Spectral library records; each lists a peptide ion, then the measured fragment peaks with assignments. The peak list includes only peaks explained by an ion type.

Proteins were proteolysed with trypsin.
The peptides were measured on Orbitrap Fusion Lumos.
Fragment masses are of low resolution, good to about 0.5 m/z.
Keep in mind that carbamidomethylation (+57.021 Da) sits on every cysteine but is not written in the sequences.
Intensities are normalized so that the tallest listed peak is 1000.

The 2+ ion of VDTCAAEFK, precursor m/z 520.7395
941.43 | 1000 [y8]
923.41 | 259 [y8-H2O]
826.43 | 973 [y7]
747.36 | 267 [b7]
725.47 | 496 [y6]
600.33 | 106 [b6-H2O]
565.35 | 428 [y5]
511.75 | 225 [parent-H2O²⁺]
494.32 | 205 [y4]
423.26 | 81 [y3]
413.68 | 118 [y7²⁺]
363.18 | 61 [y6²⁺]
316.15 | 61 [b3]
294.17 | 155 [y2]
215.18 | 197 [b2]
187.07 | 147 [a2]
Assignment confidence: 99%

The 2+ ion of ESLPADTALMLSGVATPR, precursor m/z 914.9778
1499.84 | 1000 [y15]
1481.86 | 90 [y15-H2O]
1402.81 | 370 [y14]
1331.74 | 517 [y13]
1286.79 | 83 [b13]
1216.73 | 520 [y12]
1115.66 | 556 [y11]
1044.64 | 860 [y10]
1026.64 | 81 [y10-H2O]
931.58 | 838 [y9]
898.53 | 93 [b9]
800.47 | 698 [y8]
785.53 | 111 [b8]
782.49 | 147 [y8-H2O]
750.64 | 317 [y15²⁺]
687.40 | 503 [y7]
600.36 | 268 [y6]
444.29 | 104 [y4]
373.27 | 98 [y3]
272.21 | 147 [y2]
Assignment confidence: 99%

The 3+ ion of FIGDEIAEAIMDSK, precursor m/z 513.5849
864.43 | 737 [y8]
793.38 | 918 [y7]
775.35 | 205 [y7-H2O]
675.40 | 374 [b6]
664.42 | 865 [y6]
593.32 | 585 [y5]
562.25 | 603 [b5]
480.20 | 1000 [y4]
433.14 | 272 [b4 or y8²⁺]
415.17 | 392 [b4-H2O]
397.13 | 366 [y7²⁺]
349.24 | 474 [y3]
234.17 | 399 [y2]
Assignment confidence: 99%

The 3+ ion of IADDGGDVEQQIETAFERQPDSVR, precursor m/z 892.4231
1281.86 | 715 [y23²⁺]
1272.80 | 89 [y23-H2O²⁺]
1246.42 | 1000 [y22²⁺]
1188.83 | 640 [y21²⁺]
1179.55 | 83 [y21-H2O²⁺]
1131.32 | 868 [y20²⁺]
1122.50 | 92 [y20-NH3²⁺ or y20-H2O²⁺]
1102.72 | 522 [y19²⁺]
1074.28 | 388 [y18²⁺]
1065.20 | 73 [y18-H2O²⁺]
1016.78 | 771 [y17²⁺]
967.20 | 982 [y16²⁺]
958.24 | 97 [y16-H2O²⁺]
902.71 | 553 [y15²⁺]
838.53 | 194 [y14²⁺]
831.24 | 95 [y22³⁺]
774.29 | 171 [y13²⁺]
765.40 | 73 [y13-H2O²⁺]
718.08 | 208 [y12²⁺]
716.48 | 78 [y18³⁺]
653.41 | 148 [y11²⁺]
644.32 | 67 [b7]
626.14 | 88 [b7-H2O]
602.97 | 76 [y10²⁺]
573.36 | 75 [y5]
444.19 | 72 [a5]
361.25 | 143 [y3]
Assignment confidence: 99%

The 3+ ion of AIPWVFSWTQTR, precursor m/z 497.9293
1210.76 | 290 [y9]
1024.55 | 992 [y8]
925.47 | 1000 [y7]
778.41 | 634 [y6]
691.37 | 323 [y5]
654.60 | 121 [y10²⁺]
505.26 | 936 [y4]
404.22 | 588 [y3]
284.12 | 554 [b5²⁺]
276.07 | 122 [y2]
253.26 | 103 [y4²⁺]
185.18 | 162 [b2]
159.07 | 166 [Imm-W]
157.16 | 253 [a2 or y1-H2O]
Assignment confidence: 99%

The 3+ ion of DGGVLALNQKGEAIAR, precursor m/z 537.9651
986.66 | 108 [y9]
969.55 | 59 [y9-NH3]
872.62 | 81 [y8]
744.46 | 144 [y7]
720.46 | 129 [y14²⁺]
692.27 | 89 [y13²⁺]
642.52 | 1000 [y12²⁺]
616.39 | 201 [y6]
599.33 | 58 [y6-NH3]
586.01 | 433 [y11²⁺]
559.24 | 265 [y5]
550.39 | 284 [y10²⁺]
531.96 | 81 [parent-H2O³⁺]
493.95 | 181 [y9²⁺]
430.38 | 69 [y4]
329.18 | 82 [b4]
311.16 | 164 [b4-H2O]
301.13 | 188 [a4]
230.09 | 177 [b3]
212.08 | 88 [b3-H2O]
175.05 | 59 [y1]
Assignment confidence: 99%